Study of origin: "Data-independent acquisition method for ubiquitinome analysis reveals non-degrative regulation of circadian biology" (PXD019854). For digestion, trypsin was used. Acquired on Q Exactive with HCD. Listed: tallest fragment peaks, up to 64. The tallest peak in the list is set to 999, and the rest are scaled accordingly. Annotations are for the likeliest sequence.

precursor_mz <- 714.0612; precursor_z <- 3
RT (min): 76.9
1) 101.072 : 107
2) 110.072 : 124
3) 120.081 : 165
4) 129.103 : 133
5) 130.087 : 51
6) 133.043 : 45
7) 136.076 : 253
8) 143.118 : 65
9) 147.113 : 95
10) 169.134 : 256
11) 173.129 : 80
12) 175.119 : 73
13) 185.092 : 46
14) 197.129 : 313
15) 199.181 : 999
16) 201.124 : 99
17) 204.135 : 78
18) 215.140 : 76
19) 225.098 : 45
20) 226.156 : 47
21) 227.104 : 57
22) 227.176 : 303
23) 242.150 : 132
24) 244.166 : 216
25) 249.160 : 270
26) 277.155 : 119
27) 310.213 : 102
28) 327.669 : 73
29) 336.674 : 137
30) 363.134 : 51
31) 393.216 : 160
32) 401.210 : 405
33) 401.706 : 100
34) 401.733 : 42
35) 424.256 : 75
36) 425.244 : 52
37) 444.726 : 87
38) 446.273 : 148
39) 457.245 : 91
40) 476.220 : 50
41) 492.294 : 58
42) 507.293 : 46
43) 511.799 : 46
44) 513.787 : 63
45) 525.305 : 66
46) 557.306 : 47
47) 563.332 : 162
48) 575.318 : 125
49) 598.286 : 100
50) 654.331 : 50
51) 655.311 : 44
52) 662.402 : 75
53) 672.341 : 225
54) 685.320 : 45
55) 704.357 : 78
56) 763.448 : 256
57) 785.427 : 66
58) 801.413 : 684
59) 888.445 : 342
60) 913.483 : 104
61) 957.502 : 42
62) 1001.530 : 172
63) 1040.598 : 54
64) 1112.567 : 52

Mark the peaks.
| m/z | ion |
|---|---|
| 147.113 | y1 |
| 204.135 | y2 |
| 446.273 | y3 |
| 575.318 | y4 |
| 704.357 | y5 |
| 801.413 | y6 |
| 401.210 | y6(2+) |
| 888.445 | y7 |
| 444.726 | y7(2+) |
| 1001.530 | y8 |
| 957.502 | y16(2+) |
| 227.176 | b2 |
| 129.103 | y1-18 |
| 130.087 | y1-17 |
| 557.306 | y4-18 |
| 1112.567 | y9-17 |
| 199.181 | a2 |
| 169.134 | internal PV-28 |
| 173.129 | internal LS-28 |
| 185.092 | internal SP |
| 197.129 | internal PV |
| 201.124 | internal LS |
| 227.104 | internal PE |
| 242.150 | internal LQ |
| 310.213 | internal LPV |
| 363.134 | internal NTM[+15.9949] |
| 424.256 | internal PVIN |
| 476.220 | internal INTM[+15.9949] |
| 525.305 | internal PVINT |
| 598.286 | internal PEEK[+114.0429] |
| 655.311 | internal PEEK[+114.0429]G |
| 672.341 | internal PVINTM[+15.9949] |
| 101.072 | imm. Q |

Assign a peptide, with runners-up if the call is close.
LLPVINTM[+15.9949]LQLSPEEK[+114.0429]GK
Match confidence: 99%

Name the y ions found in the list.
y1, y2, y3, y4, y5, y6, y7, y8 and y16.

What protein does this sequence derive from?
RANBP2-like and GRIP domain-containing protein 1 (RGPD1, P0DJD0), residues 1714 to 1731; the same sequence is also encoded elsewhere (other genes: 5).